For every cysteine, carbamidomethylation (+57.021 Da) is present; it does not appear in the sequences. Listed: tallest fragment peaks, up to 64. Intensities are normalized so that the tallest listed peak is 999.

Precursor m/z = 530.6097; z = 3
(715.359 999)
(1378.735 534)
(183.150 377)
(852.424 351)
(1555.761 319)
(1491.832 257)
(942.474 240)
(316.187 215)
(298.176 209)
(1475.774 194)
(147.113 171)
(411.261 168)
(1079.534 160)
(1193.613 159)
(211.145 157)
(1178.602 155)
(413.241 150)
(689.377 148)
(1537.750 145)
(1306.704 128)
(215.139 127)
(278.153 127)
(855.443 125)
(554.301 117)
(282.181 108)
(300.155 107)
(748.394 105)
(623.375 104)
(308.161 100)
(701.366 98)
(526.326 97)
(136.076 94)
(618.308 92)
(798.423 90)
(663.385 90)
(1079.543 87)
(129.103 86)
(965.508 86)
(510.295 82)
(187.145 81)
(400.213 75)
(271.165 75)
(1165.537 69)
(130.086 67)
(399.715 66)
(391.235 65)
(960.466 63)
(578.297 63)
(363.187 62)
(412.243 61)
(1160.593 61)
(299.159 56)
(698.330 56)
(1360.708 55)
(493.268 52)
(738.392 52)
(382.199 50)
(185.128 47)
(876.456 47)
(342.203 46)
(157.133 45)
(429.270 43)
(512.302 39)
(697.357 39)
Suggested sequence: NPSIVHSGPFYLMK
Posterior probability: 99%
Modifications: none
Calculated mass: 1588.8072 Da
Error: +0.1 ppm
Intensity explained: 26%
Measured neutral mass: 1588.807 Da
Order not fixed by the main ion series: P2-I4
Peak identities:
y1-H2O	129.10
y1-NH3	130.09
imm Y	136.08
y1	147.11
y2	278.15
int PSI	298.18
y3	391.24
y6 2+	399.72
y4	554.30
y5	701.37
y13 2+	738.39
y6	798.42
y7	855.44
y8	942.47
y9	1079.53
y10-H2O	1160.59
y10	1178.60
y12-H2O	1360.71
y13	1475.77

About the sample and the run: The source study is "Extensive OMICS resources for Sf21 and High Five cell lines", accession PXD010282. Organisms in this study: Spodoptera frugiperda and Trichoplusia ni. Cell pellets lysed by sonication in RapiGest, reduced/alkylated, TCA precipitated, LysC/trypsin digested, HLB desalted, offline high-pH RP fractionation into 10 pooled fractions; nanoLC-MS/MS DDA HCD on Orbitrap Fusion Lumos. Sample details: strain: High Five; material: cells; extract: tryptic peptides, high pH reversed-phase prefractionated; method: MaxQuant Andromeda peak list, HCD FTMS. Digestion enzyme: trypsin. Peaks come from MaxQuant's processed lists, in which most multiply charged fragments are given as 1+.